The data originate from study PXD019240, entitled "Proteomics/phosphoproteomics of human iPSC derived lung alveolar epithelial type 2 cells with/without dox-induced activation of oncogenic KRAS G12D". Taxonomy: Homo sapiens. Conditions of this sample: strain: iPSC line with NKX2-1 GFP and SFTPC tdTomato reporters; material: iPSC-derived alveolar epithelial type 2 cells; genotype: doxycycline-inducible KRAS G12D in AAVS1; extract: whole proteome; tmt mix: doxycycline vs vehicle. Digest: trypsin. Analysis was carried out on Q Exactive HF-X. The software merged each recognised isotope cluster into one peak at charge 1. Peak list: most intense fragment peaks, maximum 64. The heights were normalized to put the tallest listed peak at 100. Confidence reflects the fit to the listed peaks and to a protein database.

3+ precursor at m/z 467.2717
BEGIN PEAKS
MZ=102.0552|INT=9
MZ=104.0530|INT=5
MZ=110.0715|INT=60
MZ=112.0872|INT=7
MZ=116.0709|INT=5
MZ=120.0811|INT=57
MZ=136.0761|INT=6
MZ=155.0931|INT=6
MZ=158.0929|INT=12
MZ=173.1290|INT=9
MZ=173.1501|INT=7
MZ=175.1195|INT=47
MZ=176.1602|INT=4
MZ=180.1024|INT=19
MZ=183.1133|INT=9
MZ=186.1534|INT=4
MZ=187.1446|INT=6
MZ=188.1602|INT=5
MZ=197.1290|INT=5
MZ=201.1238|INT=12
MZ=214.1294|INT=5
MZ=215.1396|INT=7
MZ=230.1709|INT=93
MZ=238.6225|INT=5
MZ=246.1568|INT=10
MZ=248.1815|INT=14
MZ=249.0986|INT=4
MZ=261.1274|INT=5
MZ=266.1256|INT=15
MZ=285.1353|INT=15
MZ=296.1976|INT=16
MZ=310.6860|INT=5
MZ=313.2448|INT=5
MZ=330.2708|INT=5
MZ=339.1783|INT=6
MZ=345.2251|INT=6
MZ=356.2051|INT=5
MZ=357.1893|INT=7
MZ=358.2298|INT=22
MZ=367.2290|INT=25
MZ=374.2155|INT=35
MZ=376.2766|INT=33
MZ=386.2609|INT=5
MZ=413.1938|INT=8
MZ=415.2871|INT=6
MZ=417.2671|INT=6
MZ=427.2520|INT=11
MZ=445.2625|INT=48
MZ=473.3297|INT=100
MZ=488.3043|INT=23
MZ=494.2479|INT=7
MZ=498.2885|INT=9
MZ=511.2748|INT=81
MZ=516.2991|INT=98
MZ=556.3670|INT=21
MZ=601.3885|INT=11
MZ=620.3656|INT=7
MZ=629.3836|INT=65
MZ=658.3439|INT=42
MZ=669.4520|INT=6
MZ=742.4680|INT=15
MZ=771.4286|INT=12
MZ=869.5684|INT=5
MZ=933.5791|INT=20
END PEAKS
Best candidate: [TMT6plex]-QSALLFHQAR
Confidence: confident
PTMs: a TMT 6/10/11-plex tag on the N-terminus | Elemental formula: C60[13C]4H103N18[15N]O16 | Monoisotopic mass: 1398.7935 Da | Neutral mass: 1398.793 Da | Order taken from the database: none
Peak labels: 516.30 b3, 230.17 cleaved tag, 511.27 y4, 629.38 b4, 110.07 imm(H), 120.08 imm(F), 445.26 b2, 175.12 y1, 658.34 y5, 374.22 y3, 488.30 a3, 358.23 b1, 742.47 b5, 285.14 int. FH, 266.13 int. HQ, 771.43 y6, 158.09 y1-NH3, 601.39 a4, 427.25 b2-H2O, 246.16 y2, 498.29 b3-H2O, 413.19 int. FHQ, 112.09 imm(R-NH3), 494.25 y4-NH3, 357.19 y3-NH3, 417.27 a2, 356.21 y3-H2O